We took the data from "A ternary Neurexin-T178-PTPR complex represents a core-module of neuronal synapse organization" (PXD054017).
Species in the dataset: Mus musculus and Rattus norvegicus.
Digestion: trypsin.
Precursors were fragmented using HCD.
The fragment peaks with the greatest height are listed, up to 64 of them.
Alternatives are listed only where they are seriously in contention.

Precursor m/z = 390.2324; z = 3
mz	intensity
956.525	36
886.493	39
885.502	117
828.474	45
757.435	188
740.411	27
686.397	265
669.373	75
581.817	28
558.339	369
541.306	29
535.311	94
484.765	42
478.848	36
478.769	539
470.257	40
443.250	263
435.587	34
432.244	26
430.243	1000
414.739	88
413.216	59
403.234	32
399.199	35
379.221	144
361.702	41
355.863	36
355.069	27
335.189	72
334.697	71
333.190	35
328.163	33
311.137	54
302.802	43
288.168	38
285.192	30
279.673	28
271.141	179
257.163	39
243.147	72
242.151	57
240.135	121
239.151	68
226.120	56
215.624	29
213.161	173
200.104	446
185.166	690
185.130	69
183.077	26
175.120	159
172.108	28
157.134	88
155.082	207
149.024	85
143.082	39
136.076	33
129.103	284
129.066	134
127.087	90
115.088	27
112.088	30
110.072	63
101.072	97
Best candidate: VLAGAAQKPASR
Certainty: almost certain
Elemental formula: C50H89N17O15 | Monoisotopic mass: 1167.6724 Da | Explained intensity: 78% | Observed mass: 1167.675 Da
Fragment assignments: 175.120: y1 | 333.190: y3 | 430.243: y4 | 215.624: y4++ | 558.339: y5 | 279.673: y5++ | 686.397: y6 | 757.435: y7 | 379.221: y7++ | 828.474: y8 | 414.739: y8++ | 885.502: y9 | 443.250: y9++ | 956.525: y10 | 478.769: y10++ | 535.311: y11++ | 213.161: b2 | 413.216: y4-NH3 | 541.306: y5-NH3 | 669.373: y6-NH3 | 334.697: y6-H2O++ | 335.189: y6-NH3++ | 740.411: y7-NH3 | 470.257: y10-NH3++ | 185.166: a2 | 115.088: int AA-CO | 129.066: int AG | 143.082: int AA | 157.134: int LA-CO | 172.108: int AQ-CO | 185.130: int LA | 200.104: int AQ | 242.151: int LAG | 257.163: int QK | 271.141: int AAQ | 328.163: int GAAQ | 101.072: imm Q | 112.088: imm R-NH3